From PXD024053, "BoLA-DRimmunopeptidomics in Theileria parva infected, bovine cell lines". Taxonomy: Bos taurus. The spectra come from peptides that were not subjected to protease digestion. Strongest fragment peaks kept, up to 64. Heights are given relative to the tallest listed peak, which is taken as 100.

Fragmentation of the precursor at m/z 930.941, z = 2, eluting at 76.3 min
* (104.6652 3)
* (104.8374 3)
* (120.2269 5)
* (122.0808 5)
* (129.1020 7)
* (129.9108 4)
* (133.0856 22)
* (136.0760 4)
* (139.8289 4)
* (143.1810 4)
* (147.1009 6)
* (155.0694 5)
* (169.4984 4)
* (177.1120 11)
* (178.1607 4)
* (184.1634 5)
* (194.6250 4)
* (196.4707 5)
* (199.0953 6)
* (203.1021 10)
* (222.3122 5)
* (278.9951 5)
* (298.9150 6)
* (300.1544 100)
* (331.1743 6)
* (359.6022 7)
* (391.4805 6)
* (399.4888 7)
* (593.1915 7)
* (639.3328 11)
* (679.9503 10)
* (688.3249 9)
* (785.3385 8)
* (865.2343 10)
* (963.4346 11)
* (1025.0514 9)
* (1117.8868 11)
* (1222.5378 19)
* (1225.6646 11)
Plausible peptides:
* NVYESIQEMGAPLEPPS (prob. 90%)
Theoretical neutral mass: 1859.8611 Da
Explained intensity: 43%
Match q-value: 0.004
Source protein: Lck interacting transmembrane adaptor 1 (E1BIH3)
Residues: 288-304
Residues whose order the peaks leave open: N1-E8, M9-A11, P12-E14, P16-S17
Peaks accounted for:
ion	m/z
y2+	203.10
y3+	300.15
y6+	639.33
b8+	963.43
b11+	1222.54
b6-H2O+	688.32
imm Y	136.08